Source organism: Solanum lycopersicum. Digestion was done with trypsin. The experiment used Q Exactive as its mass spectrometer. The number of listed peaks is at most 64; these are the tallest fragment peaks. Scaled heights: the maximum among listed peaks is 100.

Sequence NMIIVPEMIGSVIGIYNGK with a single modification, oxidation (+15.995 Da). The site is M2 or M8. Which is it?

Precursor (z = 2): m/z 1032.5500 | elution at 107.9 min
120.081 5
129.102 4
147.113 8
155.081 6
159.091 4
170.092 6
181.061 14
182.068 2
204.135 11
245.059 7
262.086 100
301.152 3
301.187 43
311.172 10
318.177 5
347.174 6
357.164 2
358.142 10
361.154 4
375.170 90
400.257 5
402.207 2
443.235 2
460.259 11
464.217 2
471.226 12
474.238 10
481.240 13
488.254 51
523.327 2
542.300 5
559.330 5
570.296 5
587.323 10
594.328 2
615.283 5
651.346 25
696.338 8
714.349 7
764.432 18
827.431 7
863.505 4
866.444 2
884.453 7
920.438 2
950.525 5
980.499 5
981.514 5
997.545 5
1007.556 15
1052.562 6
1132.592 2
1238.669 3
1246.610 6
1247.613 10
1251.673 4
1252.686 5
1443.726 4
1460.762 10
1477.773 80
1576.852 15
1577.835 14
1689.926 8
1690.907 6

M2 carries the modification: NM[+15.9949]IIVPEMIGSVIGIYNGK. ion(s): b2 at 262.086, b3 at 375.170 and y14 at 1477.773 | fits: M2 | does not fit: M8.

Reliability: near certain
Assignments:
129.102,y1-H2O
147.113,y1
204.135,y2
245.059,b2-NH3
262.086,b2
301.152,y3-NH3
311.172,b3-CH4SO
318.177,y3
347.174,a3
357.164,b3-H2O
358.142,b3-NH3
375.170,b3
460.259,a4
464.217,y4-NH3
471.226,b4-NH3
481.240,y4
488.254,b4
523.327,b5-CH4SO
559.330,a5
570.296,b5-NH3
587.323,b5
594.328,y5
615.283,int. PEMIGS
651.346,y6
764.432,y7
863.505,y8
950.525,y9
1007.556,y10
1251.673,y12
1252.686,y12 isotope
1477.773,y14
1576.852,y15
1689.926,y16